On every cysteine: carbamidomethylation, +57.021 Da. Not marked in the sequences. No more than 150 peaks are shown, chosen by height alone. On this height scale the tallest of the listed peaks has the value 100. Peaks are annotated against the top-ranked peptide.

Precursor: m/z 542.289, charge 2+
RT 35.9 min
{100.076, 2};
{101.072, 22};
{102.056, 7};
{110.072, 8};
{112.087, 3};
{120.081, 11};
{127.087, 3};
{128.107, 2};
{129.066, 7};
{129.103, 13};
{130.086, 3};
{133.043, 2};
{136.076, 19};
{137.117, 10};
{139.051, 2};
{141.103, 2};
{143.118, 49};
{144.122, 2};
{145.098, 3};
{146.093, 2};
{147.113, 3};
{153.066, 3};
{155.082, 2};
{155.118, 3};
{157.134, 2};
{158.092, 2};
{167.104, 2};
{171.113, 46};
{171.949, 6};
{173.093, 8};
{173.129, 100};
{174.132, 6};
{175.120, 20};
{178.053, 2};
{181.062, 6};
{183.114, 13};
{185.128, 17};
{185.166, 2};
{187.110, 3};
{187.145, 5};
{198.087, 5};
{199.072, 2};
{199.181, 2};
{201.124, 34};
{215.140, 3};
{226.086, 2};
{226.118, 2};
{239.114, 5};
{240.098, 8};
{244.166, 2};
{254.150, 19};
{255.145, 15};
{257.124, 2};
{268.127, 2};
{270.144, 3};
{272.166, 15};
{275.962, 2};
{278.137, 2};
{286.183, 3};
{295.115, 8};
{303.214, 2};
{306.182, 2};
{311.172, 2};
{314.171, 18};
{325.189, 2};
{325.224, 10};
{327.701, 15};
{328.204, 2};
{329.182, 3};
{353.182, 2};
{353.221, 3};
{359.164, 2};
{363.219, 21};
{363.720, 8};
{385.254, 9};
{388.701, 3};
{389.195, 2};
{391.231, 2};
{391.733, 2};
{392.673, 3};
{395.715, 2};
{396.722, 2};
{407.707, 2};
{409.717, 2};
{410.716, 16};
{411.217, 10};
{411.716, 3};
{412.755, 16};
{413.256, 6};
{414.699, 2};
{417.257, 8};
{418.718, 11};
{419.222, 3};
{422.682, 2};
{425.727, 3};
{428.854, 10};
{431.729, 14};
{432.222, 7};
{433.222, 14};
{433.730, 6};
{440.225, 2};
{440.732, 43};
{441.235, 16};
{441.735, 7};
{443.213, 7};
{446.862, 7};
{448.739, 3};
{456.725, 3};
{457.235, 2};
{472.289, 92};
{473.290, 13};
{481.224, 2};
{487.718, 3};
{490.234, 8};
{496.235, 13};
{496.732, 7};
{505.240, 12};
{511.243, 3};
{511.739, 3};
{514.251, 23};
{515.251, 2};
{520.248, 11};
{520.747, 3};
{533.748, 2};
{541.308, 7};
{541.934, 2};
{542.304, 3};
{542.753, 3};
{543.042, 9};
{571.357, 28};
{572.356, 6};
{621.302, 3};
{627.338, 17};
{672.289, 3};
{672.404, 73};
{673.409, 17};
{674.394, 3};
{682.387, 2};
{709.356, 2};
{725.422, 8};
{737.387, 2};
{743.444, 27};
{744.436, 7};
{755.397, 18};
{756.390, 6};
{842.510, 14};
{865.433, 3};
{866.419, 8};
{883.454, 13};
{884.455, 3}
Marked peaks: 101.072 is Imm-Q, 102.056 is Imm-E, 173.129 is a2, 174.132 is a2 iso1, 183.114 is b2-H2O, 185.128 is y1, 201.124 is b2, 311.172 is b3-H2O, 314.171 is y2, 329.182 is b3, 433.222 is y7-H2O^2, 443.213 is y3, 514.251 is y4, 515.251 is y4 iso1, 627.338 is y5, 737.387 is y6-H2O, 755.397 is y6, 866.419 is y7-NH3, 883.454 is y7, 884.455 is y7 iso1
Best match: SLQQLAEER[+10.0083]
Assignment confidence: firm
Other possibilities: n/a
Calculated monoisotopic mass: 1082.5596 Da; Share of listed intensity explained: 24%; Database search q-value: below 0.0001; Order not shown by the fragments: S1-L2

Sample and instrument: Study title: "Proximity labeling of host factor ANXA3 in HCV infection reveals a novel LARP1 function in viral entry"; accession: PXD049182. The sample: organism: Homo sapiens; hepatitis C virus; strain: Huh7.5; material: cell lysate streptavidin pull-down; extract: biotinylated proteins, streptavidin enrichment, in-gel trypsin digest. Peptides were produced with trypsin as the protease. Measured on Q Exactive (HCD).